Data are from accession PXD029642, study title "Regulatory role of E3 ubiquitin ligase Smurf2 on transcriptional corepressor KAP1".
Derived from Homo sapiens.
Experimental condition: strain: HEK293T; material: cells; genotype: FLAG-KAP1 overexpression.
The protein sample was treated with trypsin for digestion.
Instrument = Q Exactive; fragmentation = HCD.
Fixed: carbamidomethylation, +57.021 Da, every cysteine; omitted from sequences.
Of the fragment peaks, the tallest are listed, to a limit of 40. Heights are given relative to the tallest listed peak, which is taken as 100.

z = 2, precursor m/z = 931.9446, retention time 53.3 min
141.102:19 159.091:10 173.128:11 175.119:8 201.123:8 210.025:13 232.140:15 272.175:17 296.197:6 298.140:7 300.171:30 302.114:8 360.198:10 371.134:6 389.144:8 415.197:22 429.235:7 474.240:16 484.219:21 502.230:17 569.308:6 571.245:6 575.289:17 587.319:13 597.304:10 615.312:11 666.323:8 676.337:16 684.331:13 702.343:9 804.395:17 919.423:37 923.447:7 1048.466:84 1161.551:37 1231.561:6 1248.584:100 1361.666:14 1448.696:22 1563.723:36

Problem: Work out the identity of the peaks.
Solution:
175.12,y(1) +R
232.14,y(2) +G
360.20,y(3) +Q
474.24,y(4) +N
575.29,y(5) +T
676.34,y(6) +T
804.40,y(7) +Q
919.42,y(8) +D
1048.47,y(9) +E
1161.55,y(10) +I
1248.58,y(11) +S
1361.67,y(12) +L
1448.70,y(13) +S
1563.72,y(14) +D
300.17,b(2) +IW
415.20,b(3) +D
502.23,b(4) +S
615.31,b(5) +L
702.34,b(6) +S
1231.56,y(11)-NH3
484.22,b(4)-H2O
597.30,b(5)-H2O
684.33,b(6)-H2O
272.18,a(2)
587.32,a(5)
173.13,int SL-CO
201.12,int SL
302.11,int WD
371.13,int WDS-H2O
389.14,int WDS
159.09,imm(W)

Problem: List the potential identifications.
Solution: IWDSLSIEDQTTNQGR (0.99)